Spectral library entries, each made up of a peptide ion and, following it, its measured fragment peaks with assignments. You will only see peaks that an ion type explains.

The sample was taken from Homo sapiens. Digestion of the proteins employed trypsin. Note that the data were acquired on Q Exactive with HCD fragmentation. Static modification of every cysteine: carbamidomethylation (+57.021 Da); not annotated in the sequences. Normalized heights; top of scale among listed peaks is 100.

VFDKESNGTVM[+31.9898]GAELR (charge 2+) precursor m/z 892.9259
120.081 10 imm F
175.119 20 y(1)
219.149 17 a(2)
244.129 26 int(DK)
247.144 9 b(2)
288.202 21 y(2)
355.160 4 int(DKE-H2O)
362.170 11 b(3)
373.168 5 int(DKE)
391.197 4 int(FDK)
417.245 5 y(3)
490.265 9 b(4)
520.239 4 int(FDKE)
545.303 10 y(5)
601.297 16 b(5)-H2O
619.307 29 b(5)
703.341 3 y(13)-H2O²⁺
703.832 4 y(13)-NH3²⁺
706.339 9 b(6)
708.332 20 y(6)
712.344 28 y(13)²⁺
760.851 4 y(14)-H2O²⁺
769.857 26 y(14)²⁺
807.400 16 y(7)
820.381 6 b(7)
834.389 4 y(15)-H2O²⁺
834.881 5 y(15)-NH3²⁺
843.389 18 y(15)²⁺
883.919 18 prec-H2O²⁺
908.449 15 y(8)
965.470 47 y(9)
1062.483 4 y(10)-NH3
1079.511 31 y(10)
1148.530 4 y(11)-H2O
1149.519 6 y(11)-NH3
1166.544 100 y(11)
1277.575 9 y(12)-H2O
1295.586 76 y(12)
1423.678 7 y(13)
1497.643 3 b(14)
1521.675 4 y(14)-NH3
1538.707 14 y(14)
Confidence: strong